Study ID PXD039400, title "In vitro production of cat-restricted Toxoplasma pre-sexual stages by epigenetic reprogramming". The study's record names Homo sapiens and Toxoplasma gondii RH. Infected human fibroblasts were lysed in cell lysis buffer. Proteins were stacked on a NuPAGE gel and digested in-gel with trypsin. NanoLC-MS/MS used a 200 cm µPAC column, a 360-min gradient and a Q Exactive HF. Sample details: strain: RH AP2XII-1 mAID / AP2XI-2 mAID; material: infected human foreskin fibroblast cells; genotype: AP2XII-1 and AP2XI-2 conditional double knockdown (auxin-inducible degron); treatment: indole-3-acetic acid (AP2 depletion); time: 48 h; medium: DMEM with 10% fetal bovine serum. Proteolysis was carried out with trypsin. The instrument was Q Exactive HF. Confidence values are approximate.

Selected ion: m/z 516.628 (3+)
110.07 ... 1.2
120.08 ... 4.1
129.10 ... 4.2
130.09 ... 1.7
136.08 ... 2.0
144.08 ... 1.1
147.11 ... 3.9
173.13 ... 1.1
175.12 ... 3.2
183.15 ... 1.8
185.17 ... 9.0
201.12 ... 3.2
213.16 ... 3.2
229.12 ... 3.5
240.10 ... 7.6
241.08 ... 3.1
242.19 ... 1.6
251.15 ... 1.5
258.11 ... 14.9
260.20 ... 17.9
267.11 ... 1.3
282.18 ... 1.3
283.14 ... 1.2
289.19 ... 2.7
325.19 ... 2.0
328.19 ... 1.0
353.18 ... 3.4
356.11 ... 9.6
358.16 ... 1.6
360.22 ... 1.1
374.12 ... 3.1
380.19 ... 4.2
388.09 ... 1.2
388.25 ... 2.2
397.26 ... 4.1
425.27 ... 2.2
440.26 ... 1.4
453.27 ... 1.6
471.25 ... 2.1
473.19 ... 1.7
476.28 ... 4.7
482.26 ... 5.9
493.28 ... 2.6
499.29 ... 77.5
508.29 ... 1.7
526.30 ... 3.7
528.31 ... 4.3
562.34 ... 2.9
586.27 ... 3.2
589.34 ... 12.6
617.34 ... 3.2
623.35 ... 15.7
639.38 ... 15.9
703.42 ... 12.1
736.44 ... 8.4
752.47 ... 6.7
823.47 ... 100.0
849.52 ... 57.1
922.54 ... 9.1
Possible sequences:
1. LVEEDIPILEHLK | 99%
Elemental formula: C71H118N16O22; Calculated mass: 1546.8607 Da; Bond coverage: 10 of 12; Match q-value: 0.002; Protein: Nucleosome assembly domain-containing protein (BN1205_082390, B9PTY1); Protein positions: 111-123; Taxon: Toxoplasma gondii; Observed mass: 1546.862 Da; Cleavage: one end was not made by the enzyme; Order not fixed by the main ion series: L1-V2
Ions assigned: 147.11: y1; 260.20: y2; 397.26: y3; 526.30: y4; 639.38: y5; 752.47: y6; 849.52: y7; 425.27: y7^2; 213.16: b2; 471.25: b4; 586.27: b5; 129.10: y1-18; 130.09: y1-17; 242.19: y2-18; 508.29: y4-18; 185.17: a2; 356.11: int. EED-18; 358.16: int. VEE; 374.12: int. EED; 380.19: int. LEH; 453.27: int. PILE; 473.19: int. VEED; 493.28: int. ILEH; 703.42: int. PILEHL; 110.07: imm. H